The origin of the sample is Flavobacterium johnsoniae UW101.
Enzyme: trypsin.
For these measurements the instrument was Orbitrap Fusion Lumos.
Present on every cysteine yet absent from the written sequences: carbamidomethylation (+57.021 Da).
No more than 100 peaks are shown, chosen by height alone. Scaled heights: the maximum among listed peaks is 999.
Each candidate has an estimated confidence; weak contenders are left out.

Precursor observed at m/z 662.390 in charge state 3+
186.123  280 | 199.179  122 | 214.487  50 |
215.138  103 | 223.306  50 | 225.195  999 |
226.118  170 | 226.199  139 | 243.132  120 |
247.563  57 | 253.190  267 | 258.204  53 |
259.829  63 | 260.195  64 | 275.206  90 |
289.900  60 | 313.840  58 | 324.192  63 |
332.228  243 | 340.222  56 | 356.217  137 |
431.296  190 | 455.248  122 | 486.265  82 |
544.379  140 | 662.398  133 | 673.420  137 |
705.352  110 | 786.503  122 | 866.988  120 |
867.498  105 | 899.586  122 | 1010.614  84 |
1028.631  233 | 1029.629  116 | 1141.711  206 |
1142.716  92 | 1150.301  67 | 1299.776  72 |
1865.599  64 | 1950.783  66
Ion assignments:
275.206	y2 +KK
332.228	y3 +G
431.296	y4 +V
544.379	y5 +L
673.420	y6 +E
786.503	y7 +I
899.586	y8 +L
1028.631	y9 +E
1141.711	y10 +L
866.988	y15²⁺
253.190	b2 +[Delta:H(2)C(2)]-LL
340.222	b3 +S
455.248	b4 +D
1010.614	y9-H2O
225.195	a2
186.123	internal-GK
215.138	internal-LE-CO
243.132	internal-LE
356.217	internal-LEL
226.199	a2 isotope
1029.629	y9 isotope
1142.716	y10 isotope
Match: [Delta:H(2)C(2)]-LLSDFNKLELIELVGKK [very likely, 90%]
Explained intensity: 73%
From protein: Transcriptional regulator, Crp/Fnr family (Fjoh_2535, A5FGV8)
Location: 196-212
Neutral mass: 1984.148 Da